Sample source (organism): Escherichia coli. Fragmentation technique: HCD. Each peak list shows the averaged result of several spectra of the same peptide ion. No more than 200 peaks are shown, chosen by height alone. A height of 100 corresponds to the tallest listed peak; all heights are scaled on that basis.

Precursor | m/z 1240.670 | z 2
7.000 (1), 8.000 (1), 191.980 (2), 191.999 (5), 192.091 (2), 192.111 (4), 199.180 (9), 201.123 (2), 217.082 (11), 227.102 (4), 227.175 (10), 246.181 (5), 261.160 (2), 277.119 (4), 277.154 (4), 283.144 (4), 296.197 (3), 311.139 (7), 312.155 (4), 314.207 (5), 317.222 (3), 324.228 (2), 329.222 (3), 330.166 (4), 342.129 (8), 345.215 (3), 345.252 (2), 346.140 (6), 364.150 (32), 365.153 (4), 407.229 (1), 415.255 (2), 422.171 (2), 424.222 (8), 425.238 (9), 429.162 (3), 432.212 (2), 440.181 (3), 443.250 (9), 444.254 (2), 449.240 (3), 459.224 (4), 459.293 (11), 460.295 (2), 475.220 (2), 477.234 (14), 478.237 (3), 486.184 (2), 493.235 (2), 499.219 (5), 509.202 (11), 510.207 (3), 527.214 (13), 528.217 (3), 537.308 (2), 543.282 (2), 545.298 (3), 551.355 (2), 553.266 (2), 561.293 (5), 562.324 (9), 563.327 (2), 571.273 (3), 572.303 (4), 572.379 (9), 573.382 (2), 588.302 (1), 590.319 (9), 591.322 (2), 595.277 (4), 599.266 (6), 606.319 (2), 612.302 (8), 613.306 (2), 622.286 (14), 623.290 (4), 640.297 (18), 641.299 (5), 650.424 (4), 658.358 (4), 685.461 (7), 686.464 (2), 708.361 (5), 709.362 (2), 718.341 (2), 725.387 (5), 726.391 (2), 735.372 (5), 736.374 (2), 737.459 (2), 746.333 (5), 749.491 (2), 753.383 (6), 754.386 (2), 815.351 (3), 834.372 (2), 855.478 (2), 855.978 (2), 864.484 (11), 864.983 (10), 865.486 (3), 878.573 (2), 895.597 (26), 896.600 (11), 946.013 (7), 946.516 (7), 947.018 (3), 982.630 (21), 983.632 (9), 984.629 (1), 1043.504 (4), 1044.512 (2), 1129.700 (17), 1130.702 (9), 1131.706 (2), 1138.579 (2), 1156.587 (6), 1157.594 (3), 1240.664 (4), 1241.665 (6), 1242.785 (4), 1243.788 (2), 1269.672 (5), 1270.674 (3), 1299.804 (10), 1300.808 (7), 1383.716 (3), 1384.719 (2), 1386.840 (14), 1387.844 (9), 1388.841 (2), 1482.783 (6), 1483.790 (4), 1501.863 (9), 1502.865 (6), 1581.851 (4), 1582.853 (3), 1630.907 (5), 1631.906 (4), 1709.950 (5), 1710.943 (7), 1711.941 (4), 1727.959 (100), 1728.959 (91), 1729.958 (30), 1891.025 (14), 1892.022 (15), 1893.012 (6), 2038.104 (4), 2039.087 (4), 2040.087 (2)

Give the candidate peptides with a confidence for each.
LISEFYPEDSGLFSPLLLNVVK
Certainty: almost certain, 99%

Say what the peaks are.
a2 199.18, int. IS 201.12, int. SE 217.08, int. PE 227.10, b2 227.18, y2 246.18, int. LF 261.16, int. EF 277.12, int. FY-CO 283.14, b3-H2O 296.20, int. FY 311.14, int. ISE-H2O 312.16, b3 314.21, int. PLL 324.23, int. ISE 330.17, int. PED 342.13, y3 345.25, int. SEF-H2O 346.14, int. SEF 364.15, int. SEF iso1 365.15, a4 415.26, int. EFY-H2O 422.17, b4-H2O 425.24, int. PEDS 429.16, int. EFY 440.18, b4 443.25, b4 iso1 444.25, y4 459.29, y4 iso1 460.30, int. ISEF 477.23, int. ISEF iso1 478.24, int. PEDSG 486.18, int. SEFY 527.21, int. SEFY iso1 528.22, int. PLLLN 551.36, a5 562.32, a5 iso1 563.33, b5-H2O 572.30, y5 572.38, y5 iso1 573.38, b5 590.32, b5 iso1 591.32, int. PEDSGL 599.27, int. PLLLNV 650.42, y6 685.46, y6 iso1 686.46, a6 725.39, a6 iso1 726.39, b6-H2O 735.37, b6-H2O iso1 736.37, b6 753.38, b6 iso1 754.39, y16-H2O++ 855.48, y16-H2O++ iso1 855.98, y16++ 864.48, y16++ iso1 864.98, y16++ iso2 865.49, y8-NH3 878.57, y8 895.60, y8 iso1 896.60, y17++ 946.01, y17++ iso1 946.52, y17++ iso2 947.02, y9 982.63, y9 iso1 983.63, y9 iso2 984.63, y10 1129.70, y10 iso1 1130.70, y10 iso2 1131.71, precursor++ 1240.66, y11 1242.79, y11 iso1 1243.79, y12 1299.80, y12 iso1 1300.81, y13 1386.84, y13 iso1 1387.84, y13 iso2 1388.84, y14 1501.86, y14 iso1 1502.87, y15 1630.91, y15 iso1 1631.91, y16-H2O 1709.95, y16-NH3 1710.94, y16-NH3 iso1 1711.94, y16 1727.96, y16 iso1 1728.96, y16 iso2 1729.96, y17 1891.03, y17 iso1 1892.02, y17 iso2 1893.01, y18 2038.10, y18 iso1 2039.09, y18 iso2 2040.09